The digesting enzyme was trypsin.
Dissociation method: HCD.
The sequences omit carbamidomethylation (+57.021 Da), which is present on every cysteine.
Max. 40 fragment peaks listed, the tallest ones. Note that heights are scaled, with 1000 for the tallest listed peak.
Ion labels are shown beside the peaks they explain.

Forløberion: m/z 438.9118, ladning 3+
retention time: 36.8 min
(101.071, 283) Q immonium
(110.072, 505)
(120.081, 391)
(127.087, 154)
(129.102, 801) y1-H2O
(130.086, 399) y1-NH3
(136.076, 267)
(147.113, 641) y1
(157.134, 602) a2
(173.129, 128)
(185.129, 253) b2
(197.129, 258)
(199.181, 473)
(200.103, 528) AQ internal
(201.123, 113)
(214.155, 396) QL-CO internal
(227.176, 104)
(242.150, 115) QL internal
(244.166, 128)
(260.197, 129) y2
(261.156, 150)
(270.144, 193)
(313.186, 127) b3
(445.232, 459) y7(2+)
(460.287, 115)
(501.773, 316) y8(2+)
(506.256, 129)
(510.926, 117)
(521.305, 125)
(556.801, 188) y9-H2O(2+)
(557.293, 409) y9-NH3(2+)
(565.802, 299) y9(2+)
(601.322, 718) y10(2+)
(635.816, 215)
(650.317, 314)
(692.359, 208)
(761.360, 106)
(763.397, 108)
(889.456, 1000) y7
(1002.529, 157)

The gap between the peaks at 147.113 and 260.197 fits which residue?
Gap of 113.084 observed, consistent with residue mass 113.084 for leucine or isoleucine (L/I).

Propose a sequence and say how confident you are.
LAQLPDRCTLK (high)

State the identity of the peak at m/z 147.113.
m/z 147.113 = y1; the last residue (K), charge 1+.

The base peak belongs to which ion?
The ion at m/z 889.456 is y7, corresponding to the last 7 residues (PDRCTLK), charge 1+.

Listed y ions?
y1, y2, y7, y8, y9 and y10.

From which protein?
Vesicle-trafficking protein SEC22a (SEC22A, Q96IW7), residues 44 to 54.